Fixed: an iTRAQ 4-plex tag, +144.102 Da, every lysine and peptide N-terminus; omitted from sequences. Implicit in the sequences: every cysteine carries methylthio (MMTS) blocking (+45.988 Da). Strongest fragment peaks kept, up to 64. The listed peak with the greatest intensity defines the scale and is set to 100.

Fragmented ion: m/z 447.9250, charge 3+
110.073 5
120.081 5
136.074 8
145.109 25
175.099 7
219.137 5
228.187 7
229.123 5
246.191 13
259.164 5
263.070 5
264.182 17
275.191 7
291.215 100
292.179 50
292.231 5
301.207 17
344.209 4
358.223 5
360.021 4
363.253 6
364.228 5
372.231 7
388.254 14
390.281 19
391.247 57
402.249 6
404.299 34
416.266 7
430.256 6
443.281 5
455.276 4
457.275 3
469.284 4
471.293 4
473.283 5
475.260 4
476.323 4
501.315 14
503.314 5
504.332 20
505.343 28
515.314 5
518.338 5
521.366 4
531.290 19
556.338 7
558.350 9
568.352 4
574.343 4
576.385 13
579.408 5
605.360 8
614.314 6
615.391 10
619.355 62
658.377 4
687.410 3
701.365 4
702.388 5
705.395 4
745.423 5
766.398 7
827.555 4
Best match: FVIDM(ox)ATLK - very high
PTMs: oxidation on M5
Chemical formula: C56[13C]6H104N12[15N]2O16S
Calculated monoisotopic mass: 1340.7617 Da
Precursor error: -6.4 ppm
Bond coverage: 8 of 8
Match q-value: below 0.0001
Stretches of unproven order: none
Fragment assignments: 291.215 [y1+]; 404.299 [y2+]; 505.343 [y3+]; 576.385 [y4+]; 292.179 [b1+]; 391.247 [b2+]; 504.332 [b3+]; 619.355 [b4+]; 766.398 [b5+]; 264.182 [a1+]; 363.253 [a2+]; 263.070 [int(DM(ox))]; 120.081 [F immonium]; 145.109 [intact tag]

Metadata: Sample species: Acidithiobacillus ferrooxidans ATCC 53993. The sample: strain: ATCC 53993; material: cells; itraq mix: control (114), adapted to 100 mM CdSO4 (115), 60 min shock in 75 mM CdSO4 (116). Protease for the digest: trypsin. The instrument used was TripleTOF 5600.